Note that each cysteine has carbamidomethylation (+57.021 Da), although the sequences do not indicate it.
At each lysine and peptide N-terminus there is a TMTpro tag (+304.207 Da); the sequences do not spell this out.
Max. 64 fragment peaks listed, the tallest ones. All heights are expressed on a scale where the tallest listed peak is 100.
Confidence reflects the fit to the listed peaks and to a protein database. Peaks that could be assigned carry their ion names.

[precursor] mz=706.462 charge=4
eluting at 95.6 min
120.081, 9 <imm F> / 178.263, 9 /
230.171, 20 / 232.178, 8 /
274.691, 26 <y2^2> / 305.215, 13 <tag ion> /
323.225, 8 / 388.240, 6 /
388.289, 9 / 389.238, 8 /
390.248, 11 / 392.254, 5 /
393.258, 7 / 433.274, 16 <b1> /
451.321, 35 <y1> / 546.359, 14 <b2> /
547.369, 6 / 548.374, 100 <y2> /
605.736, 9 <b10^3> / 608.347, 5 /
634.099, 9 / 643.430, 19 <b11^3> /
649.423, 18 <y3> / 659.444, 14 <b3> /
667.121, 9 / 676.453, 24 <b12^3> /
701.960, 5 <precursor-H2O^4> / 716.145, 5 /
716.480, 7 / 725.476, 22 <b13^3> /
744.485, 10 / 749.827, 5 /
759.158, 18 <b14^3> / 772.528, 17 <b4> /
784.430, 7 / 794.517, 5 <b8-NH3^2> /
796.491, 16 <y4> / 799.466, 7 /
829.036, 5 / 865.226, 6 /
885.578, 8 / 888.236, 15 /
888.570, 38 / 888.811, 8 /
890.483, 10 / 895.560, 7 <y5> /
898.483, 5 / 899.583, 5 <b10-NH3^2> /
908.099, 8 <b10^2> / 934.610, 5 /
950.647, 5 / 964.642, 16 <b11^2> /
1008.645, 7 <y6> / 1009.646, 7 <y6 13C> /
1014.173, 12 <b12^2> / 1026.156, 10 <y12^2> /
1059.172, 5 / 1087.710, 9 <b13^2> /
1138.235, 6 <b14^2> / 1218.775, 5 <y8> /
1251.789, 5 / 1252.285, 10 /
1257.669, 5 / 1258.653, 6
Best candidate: QILLPFRKPLIVFTPK
Estimated probability: 99%
Modifications: only the fixed ones
Elemental formula: C119[13C]21H231N25[15N]6O28
Calculated monoisotopic mass: 2821.8131 Da
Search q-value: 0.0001

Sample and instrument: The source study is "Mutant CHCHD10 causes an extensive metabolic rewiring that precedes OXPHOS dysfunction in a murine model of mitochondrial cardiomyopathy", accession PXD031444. Sample: Mus musculus. Sample conditions: material: heart. Proteins were cut into peptides with trypsin. Instrument and fragmentation method: Orbitrap Fusion Lumos, HCD.